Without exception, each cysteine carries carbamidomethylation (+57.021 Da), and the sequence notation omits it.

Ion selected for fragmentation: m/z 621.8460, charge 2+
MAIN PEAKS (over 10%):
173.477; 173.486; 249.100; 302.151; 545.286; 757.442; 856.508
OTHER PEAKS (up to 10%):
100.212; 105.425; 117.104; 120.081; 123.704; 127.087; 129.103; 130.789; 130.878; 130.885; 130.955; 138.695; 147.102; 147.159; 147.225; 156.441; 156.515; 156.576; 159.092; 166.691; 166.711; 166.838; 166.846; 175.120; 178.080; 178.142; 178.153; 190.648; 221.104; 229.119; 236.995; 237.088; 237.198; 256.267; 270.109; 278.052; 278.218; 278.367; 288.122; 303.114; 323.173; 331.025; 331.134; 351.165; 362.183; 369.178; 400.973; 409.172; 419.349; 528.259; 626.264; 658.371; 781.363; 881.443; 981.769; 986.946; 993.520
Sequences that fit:
1. EASVVVLPSWR [0.99]
Formula: C57H91N15O16; Theoretical neutral mass: 1241.6768 Da; Error: +0.5 ppm; Explained intensity: 25%; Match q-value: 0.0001; Taxon: Nitratidesulfovibrio vulgaris; Neutral mass: 1241.677 Da
Annotated peaks:
- immonium W, 159.092
- y1, 175.120
- b3-H2O, 270.109
- b3, 288.122
- b4-H2O, 369.178
- y4-NH3, 528.259
- y4, 545.286
- y5, 658.371
- y6, 757.442
- y7, 856.508

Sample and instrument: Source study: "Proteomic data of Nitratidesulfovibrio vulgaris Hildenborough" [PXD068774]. The biological source of the sample is Nitratidesulfovibrio vulgaris str. Hildenborough. Recorded for this sample: strain: Hildenborough DSM 644; material: whole cell pellet; treatment: no sulfamethoxazole; dose: 0 µM; medium: hydrogen, acetate, sulfate; time: day 31, late stationary phase; extract: tryptic digest of crude extract. The digestion used trypsin. Acquisition: HCD on Orbitrap Fusion.